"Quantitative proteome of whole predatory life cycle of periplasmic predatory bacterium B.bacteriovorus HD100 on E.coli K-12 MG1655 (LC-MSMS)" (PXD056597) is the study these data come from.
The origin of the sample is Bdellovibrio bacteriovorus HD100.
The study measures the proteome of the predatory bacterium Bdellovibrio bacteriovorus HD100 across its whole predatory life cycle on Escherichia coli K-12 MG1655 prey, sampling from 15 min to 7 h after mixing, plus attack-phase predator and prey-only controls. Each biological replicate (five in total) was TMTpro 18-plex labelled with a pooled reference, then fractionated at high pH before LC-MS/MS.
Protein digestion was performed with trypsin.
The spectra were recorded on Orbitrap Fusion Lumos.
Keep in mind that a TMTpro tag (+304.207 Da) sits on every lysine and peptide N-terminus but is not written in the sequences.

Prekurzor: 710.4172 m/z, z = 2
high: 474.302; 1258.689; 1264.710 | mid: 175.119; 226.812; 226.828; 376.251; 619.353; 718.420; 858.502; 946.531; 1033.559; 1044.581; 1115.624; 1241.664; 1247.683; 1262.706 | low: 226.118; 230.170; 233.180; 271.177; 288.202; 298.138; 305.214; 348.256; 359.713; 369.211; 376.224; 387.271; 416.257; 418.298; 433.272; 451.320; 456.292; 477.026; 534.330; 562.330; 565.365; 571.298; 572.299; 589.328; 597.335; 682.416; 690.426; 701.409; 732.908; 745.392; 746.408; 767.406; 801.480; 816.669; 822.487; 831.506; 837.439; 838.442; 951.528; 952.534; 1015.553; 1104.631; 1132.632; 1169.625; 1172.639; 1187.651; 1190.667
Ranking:
- AWGVLDSVLR	99%
Calculated monoisotopic mass: 1418.8206 Da
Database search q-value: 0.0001
Source protein: Uncharacterized protein (Bd0794, Q6MPQ3)
Residues: 79-88
Protein's organism: Bdellovibrio bacteriovorus
Neutral mass: 1418.820 Da
Order not shown by the fragments: none
Peak annotations: y1 (175.119), y2-17 (271.177), y2 (288.202), intact tag (305.214), a1 (348.256), b1 (376.251), y3 (387.271), y4-18 (456.292), y4 (474.302), a2 (534.330), b2 (562.330), y5-17 (572.299), y5 (589.328), b3 (619.353), a4 (690.426), p-18^2 (701.409), b4 (718.420), y7 (801.480), b5 (831.506), y8 (858.502), b6 (946.531), b7-18 (1015.553), b7 (1033.559), y9 (1044.581), a8 (1104.631), b8 (1132.632)